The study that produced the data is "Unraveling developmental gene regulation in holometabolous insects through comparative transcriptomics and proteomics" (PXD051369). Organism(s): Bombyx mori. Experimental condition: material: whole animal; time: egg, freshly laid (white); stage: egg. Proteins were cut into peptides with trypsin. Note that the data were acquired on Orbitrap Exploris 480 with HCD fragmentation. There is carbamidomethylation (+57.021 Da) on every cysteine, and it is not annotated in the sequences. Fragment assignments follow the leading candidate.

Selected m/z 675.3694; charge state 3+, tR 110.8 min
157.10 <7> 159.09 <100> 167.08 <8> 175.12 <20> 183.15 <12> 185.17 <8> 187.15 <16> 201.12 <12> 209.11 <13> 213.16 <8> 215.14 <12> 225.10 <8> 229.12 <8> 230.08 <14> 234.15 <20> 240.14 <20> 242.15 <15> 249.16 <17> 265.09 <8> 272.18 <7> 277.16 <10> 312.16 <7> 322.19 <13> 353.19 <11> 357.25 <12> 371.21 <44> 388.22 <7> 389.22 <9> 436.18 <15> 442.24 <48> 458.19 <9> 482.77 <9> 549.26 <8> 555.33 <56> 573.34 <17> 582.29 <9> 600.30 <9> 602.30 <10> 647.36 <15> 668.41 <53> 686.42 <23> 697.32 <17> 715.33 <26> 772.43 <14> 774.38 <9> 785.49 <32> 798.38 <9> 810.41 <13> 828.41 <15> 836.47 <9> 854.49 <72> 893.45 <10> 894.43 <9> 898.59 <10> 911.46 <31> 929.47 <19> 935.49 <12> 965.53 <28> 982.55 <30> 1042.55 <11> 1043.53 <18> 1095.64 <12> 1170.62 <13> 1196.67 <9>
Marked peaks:
159.09 imm W
854.49 y7
555.33 y5
668.41 y6
442.24 y4
371.21 y3
911.46 b8-H2O
982.55 y8
965.53 y8-NH3
715.33 b6
234.15 y2
240.14 b2-H2O
929.47 b8
697.32 b6-H2O
187.15 internal IT-CO
828.41 b7
242.15 internal LQ
230.08 internal DN
1170.62 b10
209.11 internal AH
322.19 internal IAH
810.41 b7-H2O
215.14 internal IT
201.12 internal ID-CO
1095.64 y9
1042.55 b9
353.19 y3-H2O
458.19 internal DNID
836.47 y7-H2O
600.30 b5
582.29 b5-H2O
482.77 y8-H2O²⁺
229.12 internal ID
225.10 internal HS
Best candidate: EKDNIDITLQWLIAHSK [99%]
Modified residues: none | Precursor mass error: +6.2 ppm | Explained intensity: 69% | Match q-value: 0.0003 | Neutral mass: 2023.086 Da | Order taken from the database: E1-I5, S16-K17